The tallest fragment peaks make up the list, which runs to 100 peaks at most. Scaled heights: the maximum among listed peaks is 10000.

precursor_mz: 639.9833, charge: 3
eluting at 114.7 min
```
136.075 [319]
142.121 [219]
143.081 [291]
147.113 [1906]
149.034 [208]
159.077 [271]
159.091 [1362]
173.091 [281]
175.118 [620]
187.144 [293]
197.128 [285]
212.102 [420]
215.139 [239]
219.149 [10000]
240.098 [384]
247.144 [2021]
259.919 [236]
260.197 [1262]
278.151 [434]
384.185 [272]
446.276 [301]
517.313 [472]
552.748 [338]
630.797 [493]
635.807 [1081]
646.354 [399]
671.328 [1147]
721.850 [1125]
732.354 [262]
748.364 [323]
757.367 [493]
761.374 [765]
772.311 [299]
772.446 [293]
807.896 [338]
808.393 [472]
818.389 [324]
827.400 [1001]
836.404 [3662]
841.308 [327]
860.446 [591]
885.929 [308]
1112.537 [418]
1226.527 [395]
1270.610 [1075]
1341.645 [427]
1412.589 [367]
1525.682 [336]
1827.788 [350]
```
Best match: FVGTATAGTDHVDEAWLK (confidence 99%)
Modifications: none
Calculated mass: 1916.9268 Da
Explained intensity: 80%
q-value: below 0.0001
Taxon: Escherichia coli
Fragment annotation:
147.11	y1
260.20	y2
446.28	y3
517.31	y4
646.35	y5
761.37	y6
860.45	y7
1112.54	y9
1270.61	y11
635.81	y11++
1341.65	y12
671.33	y12++
721.85	y13++
757.37	y14++
807.90	y15++
836.40	y16++
885.93	y17++
247.14	b2
748.36	y14-H2O++
827.40	y16-H2O++
219.15	a2
159.08	internal GT
173.09	internal TA
159.09	imm(W)
808.39	y15++ iso1

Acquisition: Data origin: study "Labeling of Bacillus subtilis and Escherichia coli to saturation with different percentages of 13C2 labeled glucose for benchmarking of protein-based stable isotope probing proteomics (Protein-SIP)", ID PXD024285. Organisms in this study: Escherichia coli and Bacillus subtilis subsp. subtilis 6051-HGW. Benchmark for protein-based stable isotope probing: Escherichia coli and Bacillus subtilis pure cultures were grown to saturation labeling with glucose in which 0 to 10% was replaced by single-carbon labeled 13C2 glucose (eight levels, triplicate cultures). Proteomes were measured to test algorithms estimating 13C content of peptides. Conditions of this sample: strain: K12; material: cells; medium: M9 minimal medium with glucose; treatment: glucose-2-13C labeling; dose: 0% 13C2 glucose (natural abundance). Peptides were generated by digestion with trypsin. The instrument in this experiment was Q Exactive Plus; ions were fragmented by HCD.